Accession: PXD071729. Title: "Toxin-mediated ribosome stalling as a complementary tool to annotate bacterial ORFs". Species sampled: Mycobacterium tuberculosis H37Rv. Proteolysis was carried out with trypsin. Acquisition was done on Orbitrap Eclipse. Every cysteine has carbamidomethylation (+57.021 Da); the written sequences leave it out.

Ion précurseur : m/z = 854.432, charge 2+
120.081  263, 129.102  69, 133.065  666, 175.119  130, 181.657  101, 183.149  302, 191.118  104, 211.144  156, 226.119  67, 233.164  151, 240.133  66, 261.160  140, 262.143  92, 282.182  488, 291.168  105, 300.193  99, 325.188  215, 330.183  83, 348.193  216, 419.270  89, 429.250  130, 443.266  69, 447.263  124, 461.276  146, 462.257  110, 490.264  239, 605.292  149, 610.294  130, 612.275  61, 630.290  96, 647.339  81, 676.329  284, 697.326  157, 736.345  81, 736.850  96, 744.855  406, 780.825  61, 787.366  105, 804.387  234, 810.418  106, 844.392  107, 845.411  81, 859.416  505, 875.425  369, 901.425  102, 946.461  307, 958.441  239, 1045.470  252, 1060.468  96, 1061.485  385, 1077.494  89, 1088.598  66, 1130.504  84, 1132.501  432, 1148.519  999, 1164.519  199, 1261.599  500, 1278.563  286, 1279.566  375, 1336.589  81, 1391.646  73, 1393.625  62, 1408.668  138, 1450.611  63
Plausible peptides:
1) VSLFLSDAAQADAQSGK - high
Molecular formula: C73H118N20O27
Theoretical neutral mass: 1706.8475 Da
Explained intensity: 48%
Protein match: Uncharacterized protein (Rv1778c, O33181)
Protein positions: 3-19
Stretches of unproven order: V1-L3, A13-Q14, S15-K17
Interpreted peaks: 291.168 y3, 490.264 y5, 605.292 y6, 676.329 y7, 804.387 y8, 875.425 y9, 946.461 y10, 1061.485 y11, 1148.519 y12, 1261.599 y13, 1408.668 y14, 300.193 b3, 447.263 b4, 129.102 y1-H2O, 787.366 y8-NH3, 1130.504 y12-H2O, 1391.646 y14-NH3, 282.182 b3-H2O, 429.250 b4-H2O, 419.270 a4, 233.164 internal LF-CO, 261.160 internal LF, 330.183 internal SLF-H2O, 348.193 internal SLF, 461.276 internal SLFL, 120.081 immonium F